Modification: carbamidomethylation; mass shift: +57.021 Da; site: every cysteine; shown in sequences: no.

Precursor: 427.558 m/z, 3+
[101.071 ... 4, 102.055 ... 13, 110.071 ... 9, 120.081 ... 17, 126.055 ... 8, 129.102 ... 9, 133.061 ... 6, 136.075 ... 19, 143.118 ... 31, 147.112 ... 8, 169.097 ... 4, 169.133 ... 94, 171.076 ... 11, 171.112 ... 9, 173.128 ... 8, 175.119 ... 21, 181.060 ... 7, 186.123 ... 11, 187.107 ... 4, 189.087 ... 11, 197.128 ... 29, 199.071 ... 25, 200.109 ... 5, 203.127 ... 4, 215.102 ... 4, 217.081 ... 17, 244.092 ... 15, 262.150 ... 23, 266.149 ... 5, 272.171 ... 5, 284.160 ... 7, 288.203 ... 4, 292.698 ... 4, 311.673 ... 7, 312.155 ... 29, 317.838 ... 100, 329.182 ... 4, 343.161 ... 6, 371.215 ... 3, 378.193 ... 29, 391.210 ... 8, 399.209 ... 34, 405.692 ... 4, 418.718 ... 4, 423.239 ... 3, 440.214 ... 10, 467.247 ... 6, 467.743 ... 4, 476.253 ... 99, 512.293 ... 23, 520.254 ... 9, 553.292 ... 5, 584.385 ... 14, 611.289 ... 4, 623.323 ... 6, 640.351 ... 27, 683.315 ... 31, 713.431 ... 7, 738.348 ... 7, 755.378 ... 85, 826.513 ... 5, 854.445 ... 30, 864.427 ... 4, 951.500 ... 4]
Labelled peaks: 175.119 is y1 +R | 262.150 is y2 +S | 399.209 is y3 +H | 200.109 is y3^2+ | 512.293 is y4 +L | 640.351 is y5 +Q | 755.378 is y6 +D | 378.193 is y6^2+ | 854.445 is y7 +V | 951.500 is y8 +P | 476.253 is y8^2+ | 317.838 is y8^3+ | 217.081 is b2 +ES | 623.323 is y5-17 | 311.673 is y5-18^2+ | 738.348 is y6-17 | 418.718 is y7-18^2+ | 467.247 is y8-18^2+ | 467.743 is y8-17^2+ | 199.071 is b2-18 | 312.155 is b3-18 | 102.055 is a1 | 189.087 is a2 | 169.133 is internal PV-28 | 187.107 is internal VD-28 | 197.128 is internal PV | 215.102 is internal VD | 244.092 is internal DQ | 343.161 is internal VDQ | 440.214 is internal PVDQ | 101.071 is immonium Q | 110.071 is immonium H
Rank 1: ESIPVDQLHSR
Assignment confidence: 99%
Competing matches: none close
Modifications: none
Matched intensity: 74%
Bonds covered: 9 of 10

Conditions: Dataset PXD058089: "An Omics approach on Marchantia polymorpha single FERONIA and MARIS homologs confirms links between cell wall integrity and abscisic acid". This one is from Marchantia polymorpha. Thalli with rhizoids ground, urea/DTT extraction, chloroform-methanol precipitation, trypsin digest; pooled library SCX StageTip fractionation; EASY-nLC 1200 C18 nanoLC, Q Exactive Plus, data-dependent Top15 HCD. Sample conditions: run type: fraction series; material: thallus with rhizoids; pooled conditions: Tak-1, Tak-2, Mpfer-1, Mpmri-1; extract: strong cation exchange fractionation; fraction: SCX fraction 7. Enzymatic digestion was performed using trypsin. Fragment spectra were generated by HCD and measured on Q Exactive Plus.